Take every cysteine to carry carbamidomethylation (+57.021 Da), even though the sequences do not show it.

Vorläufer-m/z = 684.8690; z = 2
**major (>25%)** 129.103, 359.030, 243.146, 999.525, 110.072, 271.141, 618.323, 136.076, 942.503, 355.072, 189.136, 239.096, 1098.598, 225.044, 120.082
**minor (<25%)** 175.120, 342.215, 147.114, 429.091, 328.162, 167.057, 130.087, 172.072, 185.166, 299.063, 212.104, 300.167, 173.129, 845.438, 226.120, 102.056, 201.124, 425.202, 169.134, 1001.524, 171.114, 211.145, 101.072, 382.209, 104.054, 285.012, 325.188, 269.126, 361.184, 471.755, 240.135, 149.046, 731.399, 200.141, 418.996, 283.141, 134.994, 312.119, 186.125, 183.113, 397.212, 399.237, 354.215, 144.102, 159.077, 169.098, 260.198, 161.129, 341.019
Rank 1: GGGVVGPNLATVGDR
Probability correct: 0.99
Modified residues: none; Monoisotopic mass: 1367.7157 Da; Explained intensity: 31%; Bonds covered: 6 of 14; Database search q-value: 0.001; Observed mass: 1367.723 Da
Explained peaks: 243.146 (a4), 999.525 (y10), 271.141 (b4), 618.323 (y6), 942.503 (y9), 1098.598 (y11), 175.120 (y1), 172.072 (b3), 382.209 (internal GPNL), 325.188 (internal PNL), 269.126 (internal GPN), 471.755 (y9^2+)

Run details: Organisms in this study: Candidatus Kuenenia stuttgartensis and Candidatus Brocadia sapporoensis. The study characterises the surface-layer protein glycosylation of anammox bacteria, mainly Ca. Kuenenia stuttgartiensis, using a new untargeted glycoproteomics approach that bins glycan masses from high-resolution shotgun proteomics data. Enrichment culture biomass and a gel-isolated putative surface-layer protein of Ca. Brocadia sapporoensis were analysed. The sample: material: enrichment culture biomass. Proteins were cut into peptides with trypsin. Spectra were recorded on Q Exactive using HCD fragmentation.